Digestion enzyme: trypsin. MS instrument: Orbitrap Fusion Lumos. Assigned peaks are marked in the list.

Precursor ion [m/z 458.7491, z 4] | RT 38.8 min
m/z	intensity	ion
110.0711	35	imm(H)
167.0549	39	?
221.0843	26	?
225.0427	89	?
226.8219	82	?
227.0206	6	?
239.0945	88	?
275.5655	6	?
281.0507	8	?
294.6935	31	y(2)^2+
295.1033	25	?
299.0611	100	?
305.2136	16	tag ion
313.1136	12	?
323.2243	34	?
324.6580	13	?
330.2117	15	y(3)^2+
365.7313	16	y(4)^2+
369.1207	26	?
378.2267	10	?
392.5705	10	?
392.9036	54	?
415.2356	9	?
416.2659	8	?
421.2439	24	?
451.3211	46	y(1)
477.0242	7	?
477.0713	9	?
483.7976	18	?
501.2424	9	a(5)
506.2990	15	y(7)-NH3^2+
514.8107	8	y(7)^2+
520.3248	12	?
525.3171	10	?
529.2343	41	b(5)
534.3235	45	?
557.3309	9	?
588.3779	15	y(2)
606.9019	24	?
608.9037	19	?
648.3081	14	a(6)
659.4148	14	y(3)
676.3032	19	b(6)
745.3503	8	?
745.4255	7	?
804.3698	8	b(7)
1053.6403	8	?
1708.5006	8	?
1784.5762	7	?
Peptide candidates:
#1 ERGEGFQQAVAAHK[TMTpro] (confident)
Formula: C73[13C]7H127N23[15N]2O24 | Calculated monoisotopic mass: 1830.9661 Da | Cleavages seen: 7 of 13 | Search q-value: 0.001 | Observed mass: 1830.967 Da